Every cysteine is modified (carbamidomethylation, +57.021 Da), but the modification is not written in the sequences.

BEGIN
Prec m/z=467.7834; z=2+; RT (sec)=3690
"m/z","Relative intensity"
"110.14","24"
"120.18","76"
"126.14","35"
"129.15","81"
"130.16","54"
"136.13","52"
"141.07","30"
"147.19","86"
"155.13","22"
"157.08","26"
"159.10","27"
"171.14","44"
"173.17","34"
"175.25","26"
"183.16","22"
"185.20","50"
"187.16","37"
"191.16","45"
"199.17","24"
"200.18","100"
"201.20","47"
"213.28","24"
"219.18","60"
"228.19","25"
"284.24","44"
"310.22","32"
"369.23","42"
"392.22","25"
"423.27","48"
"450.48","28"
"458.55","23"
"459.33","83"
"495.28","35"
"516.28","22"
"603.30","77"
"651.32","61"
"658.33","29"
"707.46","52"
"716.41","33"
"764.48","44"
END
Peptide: (ac)-KIIDYIK
Certainty: 0.70
Close rivals: (ac)-KLLDYLK [0.15]
Observed mass: 933.552 Da
Ion assignments, taking the likeliest candidate:
m/z 147.19: y1
m/z 423.27: y3
m/z 651.32: y5
m/z 764.48: y6
m/z 171.14: b1
m/z 284.24: b2
m/z 129.15: y1-H2O
m/z 658.33: b5-NH3
m/z 369.23: a3
m/z 136.13: immonium Y

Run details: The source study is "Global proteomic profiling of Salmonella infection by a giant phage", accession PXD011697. Sample organism: Salmonella phage SPN3US. Conditions of this sample: material: cells; medium: M9CA medium with glucose. The digest was prepared with trypsin. The spectra were recorded on Orbitrap Fusion Lumos. Expect fragment mass errors of up to 0.5 m/z.